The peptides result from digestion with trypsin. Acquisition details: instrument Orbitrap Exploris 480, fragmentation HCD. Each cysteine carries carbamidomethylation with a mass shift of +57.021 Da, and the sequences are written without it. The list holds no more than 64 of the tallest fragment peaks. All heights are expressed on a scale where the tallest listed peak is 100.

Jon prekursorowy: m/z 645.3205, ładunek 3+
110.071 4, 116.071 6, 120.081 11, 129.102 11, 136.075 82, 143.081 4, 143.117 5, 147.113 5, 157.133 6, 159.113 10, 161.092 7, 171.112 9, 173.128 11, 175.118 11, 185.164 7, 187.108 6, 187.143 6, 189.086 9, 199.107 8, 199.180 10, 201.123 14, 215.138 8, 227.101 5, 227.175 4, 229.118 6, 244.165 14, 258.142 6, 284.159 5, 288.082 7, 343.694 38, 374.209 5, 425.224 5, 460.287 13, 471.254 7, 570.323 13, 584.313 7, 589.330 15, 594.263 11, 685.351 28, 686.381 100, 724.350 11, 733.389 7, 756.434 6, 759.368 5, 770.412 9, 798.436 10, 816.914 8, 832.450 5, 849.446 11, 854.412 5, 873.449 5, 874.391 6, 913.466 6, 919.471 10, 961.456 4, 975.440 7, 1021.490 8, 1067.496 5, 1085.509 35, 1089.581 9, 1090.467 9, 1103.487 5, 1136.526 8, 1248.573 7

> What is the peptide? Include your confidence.
KDGVAVDIDGDYPETLAR (confidence 0.99)

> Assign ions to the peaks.
y_1 175.118; y_4 460.287; y_5 589.330; y_6 686.381; y_6 2+ 343.694; y_7 849.446; y_7 2+ 425.224; y_9 1021.490; y_10 1136.526; b_5 471.254; b_6 570.323; b_7 685.351; b_8 798.436; b_9 913.466; b_11 1085.509; b_12 1248.573; b_2-NH3 227.101; b_11-H2O 1067.496; int(VA-CO) 143.117; int(VA) 171.112; int(TL-CO) 187.143; int(DI-CO) 201.123; int(TL) 215.138; int(DI) 229.118; int(DGD) 288.082; imm. Y 136.075

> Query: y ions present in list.
y1, y4, y5, y6, y7, y9 and y10.